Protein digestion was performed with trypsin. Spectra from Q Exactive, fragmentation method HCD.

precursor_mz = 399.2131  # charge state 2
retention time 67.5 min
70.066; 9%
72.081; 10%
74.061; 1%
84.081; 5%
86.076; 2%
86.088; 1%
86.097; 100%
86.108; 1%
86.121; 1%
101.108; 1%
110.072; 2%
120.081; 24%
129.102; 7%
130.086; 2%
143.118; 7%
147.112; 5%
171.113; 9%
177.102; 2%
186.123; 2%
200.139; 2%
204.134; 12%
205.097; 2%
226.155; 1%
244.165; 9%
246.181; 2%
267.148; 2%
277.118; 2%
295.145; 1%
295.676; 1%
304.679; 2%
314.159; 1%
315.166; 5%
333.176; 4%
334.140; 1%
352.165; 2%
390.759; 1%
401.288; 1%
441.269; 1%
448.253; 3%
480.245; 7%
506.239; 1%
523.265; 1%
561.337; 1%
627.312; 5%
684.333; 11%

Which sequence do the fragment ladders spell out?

The neutral mass of the precursor (m/z 399.2131, 2+) is 796.412 Da.

y ions, from the C-terminus, starting at water plus a proton (19.018):
y1 147.112: +128.094 = K
y2 204.134: +57.022 = G
y3 333.176: +129.042 = E
y4 480.245: +147.069 = F
y5 627.312: +147.067 = F
y6 684.333: +57.021 = G
Last y -> MH+ (whole peptide): 113.09 = L/I

The peptide comes out as LGFFEGK, calculated mass 796.412 Da. Telling L from I takes more than these masses.

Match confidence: secure, 99%
Marked peaks: 86.097 imm(L/I) | 120.081 imm(F) | 204.134 y(2) | 684.333 y(6) | 171.113 b(2) | 480.245 y(4) | 143.118 a(2) | 129.102 y(1)-H2O | 84.081 imm(K-NH3) | 147.112 y(1) | 627.312 y(5) | 315.166 y(3)-H2O | 333.176 y(3) | 130.086 y(1)-NH3 | 277.118 internal-FE | 186.123 y(2)-H2O | 267.148 internal-FF-CO | 352.165 internal-GFF | 177.102 internal-GF-CO | 205.097 internal-GF | 295.145 internal-FF | 314.159 y(5)^2 | 101.108 imm(K) | 334.140 internal-FEG